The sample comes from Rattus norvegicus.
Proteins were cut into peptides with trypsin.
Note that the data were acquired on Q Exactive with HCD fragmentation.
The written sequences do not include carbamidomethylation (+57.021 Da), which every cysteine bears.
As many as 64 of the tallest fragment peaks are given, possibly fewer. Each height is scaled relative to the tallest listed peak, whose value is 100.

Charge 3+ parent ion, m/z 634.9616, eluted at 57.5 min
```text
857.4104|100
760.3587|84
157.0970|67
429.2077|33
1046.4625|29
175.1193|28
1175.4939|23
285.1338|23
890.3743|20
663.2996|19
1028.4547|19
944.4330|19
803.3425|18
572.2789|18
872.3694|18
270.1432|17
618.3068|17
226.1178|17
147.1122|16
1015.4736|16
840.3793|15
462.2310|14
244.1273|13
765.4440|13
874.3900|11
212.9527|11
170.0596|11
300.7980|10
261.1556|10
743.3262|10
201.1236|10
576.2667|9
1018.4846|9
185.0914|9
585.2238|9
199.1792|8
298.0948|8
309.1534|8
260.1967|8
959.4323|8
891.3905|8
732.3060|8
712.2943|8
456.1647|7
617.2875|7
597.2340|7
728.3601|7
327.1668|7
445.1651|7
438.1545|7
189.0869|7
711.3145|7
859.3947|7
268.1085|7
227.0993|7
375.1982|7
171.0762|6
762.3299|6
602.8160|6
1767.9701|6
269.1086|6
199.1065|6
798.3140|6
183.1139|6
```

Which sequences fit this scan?
GVSTVFHCASPPSNSNNK
Match probability: 99%

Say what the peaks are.
y1 = 147.1122, b2 = 157.0970, int ST-H2O = 171.0762, int SP = 185.0914, int ST = 189.0869, int TV = 201.1236, b3-H2O = 226.1178, b3 = 244.1273, y2 = 261.1556, int FH = 285.1338, int HC = 298.0948, b4-H2O = 327.1668, y3 = 375.1982, y8(2+) = 429.2077, int FHC = 445.1651, int HCAS = 456.1647, y4 = 462.2310, y5 = 576.2667, y6 = 663.2996, b7 = 728.3601, y7-NH3 = 743.3262, y7 = 760.3587, y8-NH3 = 840.3793, y8 = 857.4104, y9 = 944.4330, b9 = 959.4323, y10 = 1015.4736, b10-H2O = 1028.4547, b10 = 1046.4625, y11 = 1175.4939

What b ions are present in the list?
b2, b3, b7, b9 and b10.

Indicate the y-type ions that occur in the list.
y1, y2, y3, y4, y5, y6, y7, y8, y9, y10 and y11.